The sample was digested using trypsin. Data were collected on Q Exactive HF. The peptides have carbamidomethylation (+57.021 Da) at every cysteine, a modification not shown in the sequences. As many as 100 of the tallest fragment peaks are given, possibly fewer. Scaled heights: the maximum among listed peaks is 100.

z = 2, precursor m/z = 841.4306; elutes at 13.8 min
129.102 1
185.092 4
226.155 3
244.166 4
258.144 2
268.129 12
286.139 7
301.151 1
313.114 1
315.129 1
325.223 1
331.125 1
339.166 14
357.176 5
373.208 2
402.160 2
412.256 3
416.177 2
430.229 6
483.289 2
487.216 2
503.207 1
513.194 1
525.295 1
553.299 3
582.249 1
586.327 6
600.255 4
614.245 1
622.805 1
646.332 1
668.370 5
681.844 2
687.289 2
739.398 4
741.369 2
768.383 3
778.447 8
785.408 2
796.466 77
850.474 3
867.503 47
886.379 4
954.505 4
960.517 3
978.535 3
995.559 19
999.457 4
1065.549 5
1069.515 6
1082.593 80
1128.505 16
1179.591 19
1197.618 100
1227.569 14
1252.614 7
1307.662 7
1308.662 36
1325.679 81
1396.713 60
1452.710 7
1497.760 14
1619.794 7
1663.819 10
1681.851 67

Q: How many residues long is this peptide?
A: Residues: 16.

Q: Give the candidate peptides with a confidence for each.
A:
1) (ac)-AATAQDSQAPLRGPEK (confidence 0.99)

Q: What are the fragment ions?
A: 129.10 is y1-H2O+, 185.09 is b2+, 258.14 is a3+, 268.13 is b3-H2O+, 286.14 is b3+, 301.15 is internal TAQ, 313.11 is internal QDS-H2O, 315.13 is internal AQD, 331.13 is internal QDS, 339.17 is b4-H2O+, 357.18 is b4+, 373.21 is y3+, 402.16 is internal AQDS, 416.18 is internal TAQD, 430.23 is y4+, 582.25 is b6-H2O+, 586.33 is y5+, 600.26 is b6+, 687.29 is b7+, 796.47 is y7+, 850.47 is y8-NH3+, 867.50 is y8+, 978.54 is y9-NH3+, 995.56 is y9+, 1082.59 is y10+, 1197.62 is y11+, 1252.61 is b12+, 1307.66 is y12-H2O+, 1308.66 is y12-NH3+, 1325.68 is y12+, 1396.71 is y13+, 1497.76 is y14+, 1681.85 is precursor+